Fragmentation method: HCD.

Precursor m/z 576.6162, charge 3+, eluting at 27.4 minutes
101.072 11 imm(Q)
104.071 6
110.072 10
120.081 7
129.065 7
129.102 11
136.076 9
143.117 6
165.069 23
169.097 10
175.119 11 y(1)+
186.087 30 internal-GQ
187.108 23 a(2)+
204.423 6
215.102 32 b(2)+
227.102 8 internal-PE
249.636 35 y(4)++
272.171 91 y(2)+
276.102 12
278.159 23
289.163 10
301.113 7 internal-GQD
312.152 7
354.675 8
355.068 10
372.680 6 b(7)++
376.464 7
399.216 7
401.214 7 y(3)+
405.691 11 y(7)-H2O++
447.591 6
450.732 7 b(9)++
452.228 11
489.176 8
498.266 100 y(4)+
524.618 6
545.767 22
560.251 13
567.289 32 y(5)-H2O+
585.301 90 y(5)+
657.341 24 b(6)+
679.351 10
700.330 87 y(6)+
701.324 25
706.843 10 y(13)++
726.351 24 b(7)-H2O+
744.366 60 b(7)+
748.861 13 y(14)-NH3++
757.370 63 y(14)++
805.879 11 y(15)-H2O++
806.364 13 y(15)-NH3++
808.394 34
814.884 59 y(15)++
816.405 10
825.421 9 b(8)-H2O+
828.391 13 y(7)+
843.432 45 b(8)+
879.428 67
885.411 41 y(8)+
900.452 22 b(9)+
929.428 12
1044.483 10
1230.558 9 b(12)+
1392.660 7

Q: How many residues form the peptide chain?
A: Its length is 16 residues.

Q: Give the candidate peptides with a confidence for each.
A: VDTNRASVGQDSPEPR
Posterior probability: 99%